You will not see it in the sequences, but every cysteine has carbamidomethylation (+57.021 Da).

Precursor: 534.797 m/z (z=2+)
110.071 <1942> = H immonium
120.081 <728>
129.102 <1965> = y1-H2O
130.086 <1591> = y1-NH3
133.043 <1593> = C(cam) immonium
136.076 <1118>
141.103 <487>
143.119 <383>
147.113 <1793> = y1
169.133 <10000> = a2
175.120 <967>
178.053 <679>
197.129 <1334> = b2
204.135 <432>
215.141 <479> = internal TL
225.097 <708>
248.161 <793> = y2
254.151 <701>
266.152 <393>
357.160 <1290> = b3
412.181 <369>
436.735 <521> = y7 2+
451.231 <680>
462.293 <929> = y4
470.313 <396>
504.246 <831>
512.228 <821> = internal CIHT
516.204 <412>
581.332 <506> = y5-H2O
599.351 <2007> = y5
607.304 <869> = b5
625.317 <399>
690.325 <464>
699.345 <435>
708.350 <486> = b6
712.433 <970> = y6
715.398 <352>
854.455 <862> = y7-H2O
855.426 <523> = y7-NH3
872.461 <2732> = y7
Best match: [+26.0157]-GICIHTLTK
Reliability: highly likely, 85%
Mods: an acetaldehyde adduct on the N-terminus | Calculated monoisotopic mass: 1067.5798 Da | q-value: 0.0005 | Neutral mass: 1067.579 Da | Order not shown by the fragments: G1-I2

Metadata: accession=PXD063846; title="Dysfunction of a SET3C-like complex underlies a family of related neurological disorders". Organism(s): Mus musculus. Recorded for this sample: strain: Flp-In T-REx 293; material: cells; genotype: TBLR1 knockout; treatment: bait: wild-type TBLR1-mCherry. Cleavage enzyme: trypsin. The fragments were produced by HCD.